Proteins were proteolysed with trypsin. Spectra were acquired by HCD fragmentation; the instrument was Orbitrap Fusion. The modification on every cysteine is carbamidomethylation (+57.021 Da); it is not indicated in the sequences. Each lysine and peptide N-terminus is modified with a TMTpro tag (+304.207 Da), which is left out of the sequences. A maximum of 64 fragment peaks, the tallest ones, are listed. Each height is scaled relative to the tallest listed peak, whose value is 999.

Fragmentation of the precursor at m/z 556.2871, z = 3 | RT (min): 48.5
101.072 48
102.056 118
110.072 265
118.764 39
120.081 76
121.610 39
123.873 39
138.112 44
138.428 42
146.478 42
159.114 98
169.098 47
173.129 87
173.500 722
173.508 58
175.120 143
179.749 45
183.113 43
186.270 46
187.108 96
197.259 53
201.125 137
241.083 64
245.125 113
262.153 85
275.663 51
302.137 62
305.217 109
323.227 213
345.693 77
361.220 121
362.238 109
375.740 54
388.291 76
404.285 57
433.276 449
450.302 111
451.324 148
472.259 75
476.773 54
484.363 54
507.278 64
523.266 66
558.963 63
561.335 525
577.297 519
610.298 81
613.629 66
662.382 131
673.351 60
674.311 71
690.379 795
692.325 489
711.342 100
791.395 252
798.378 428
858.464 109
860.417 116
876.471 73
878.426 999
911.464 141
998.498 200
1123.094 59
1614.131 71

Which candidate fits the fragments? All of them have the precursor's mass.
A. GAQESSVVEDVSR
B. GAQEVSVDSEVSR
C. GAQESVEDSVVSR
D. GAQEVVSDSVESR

B, which is GAQEVSVDSEVSR. Ion matches (b and y): 7 for A, 11 for B, 9 for C and 9 for D.

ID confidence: 90%
Ion assignments: y8 878.426, b4 690.379, b3 561.335, y5 577.297, y6 692.325, b2 433.276, y7 791.395, y1 175.120, a4 662.382, y3 361.220, imm(E) 102.056, y8-18 860.417, y2-17 245.125, intact tag 305.217, b6-18 858.464, b1 362.238, VS-28 internal 159.114, VS internal 187.108, y2 262.153, y4-18 472.259, y6-18 674.311, SVD internal 302.137, b4-17 673.351, imm(Q) 101.072, VS-18 internal 169.098